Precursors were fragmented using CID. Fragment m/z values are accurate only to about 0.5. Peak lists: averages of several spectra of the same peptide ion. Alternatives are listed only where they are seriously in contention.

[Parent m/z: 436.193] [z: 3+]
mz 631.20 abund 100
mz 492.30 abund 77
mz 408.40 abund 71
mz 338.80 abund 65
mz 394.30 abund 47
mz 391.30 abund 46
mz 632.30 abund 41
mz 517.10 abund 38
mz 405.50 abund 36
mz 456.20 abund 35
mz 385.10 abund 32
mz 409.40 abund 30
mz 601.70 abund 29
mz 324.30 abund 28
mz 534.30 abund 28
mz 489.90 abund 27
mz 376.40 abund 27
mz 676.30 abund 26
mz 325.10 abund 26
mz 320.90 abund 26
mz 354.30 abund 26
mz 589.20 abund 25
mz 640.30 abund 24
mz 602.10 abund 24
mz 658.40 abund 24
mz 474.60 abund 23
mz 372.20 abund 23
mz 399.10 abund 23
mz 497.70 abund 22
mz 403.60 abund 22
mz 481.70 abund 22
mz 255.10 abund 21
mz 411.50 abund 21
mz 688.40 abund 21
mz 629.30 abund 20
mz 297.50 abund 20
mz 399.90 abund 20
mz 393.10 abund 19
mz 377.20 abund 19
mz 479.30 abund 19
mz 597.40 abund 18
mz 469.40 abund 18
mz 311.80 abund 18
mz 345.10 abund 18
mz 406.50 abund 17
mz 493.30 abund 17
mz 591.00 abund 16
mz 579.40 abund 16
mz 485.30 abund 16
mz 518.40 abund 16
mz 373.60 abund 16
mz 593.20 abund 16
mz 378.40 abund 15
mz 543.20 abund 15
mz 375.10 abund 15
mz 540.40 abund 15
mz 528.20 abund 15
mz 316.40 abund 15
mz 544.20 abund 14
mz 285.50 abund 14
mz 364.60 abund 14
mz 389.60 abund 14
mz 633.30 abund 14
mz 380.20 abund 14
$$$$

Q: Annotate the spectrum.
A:
405.50 → y3+ +TER
492.30 → y4+ +S
579.40 → y5+ +S
676.30 → y6+ +P
338.80 → y6++
354.30 → b3+ +HSE
517.10 → b4+ +Y
631.20 → b5+ +N
316.40 → b5++
408.40 → b7++ +PS
493.30 → y4+ iso1
632.30 → b5+ iso1

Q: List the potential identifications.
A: HSEYNPSSTER
Estimated probability: 98%

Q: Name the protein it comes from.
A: Quercetin 2,3-dioxygenase (yhhW, P46852), residues 101 to 111.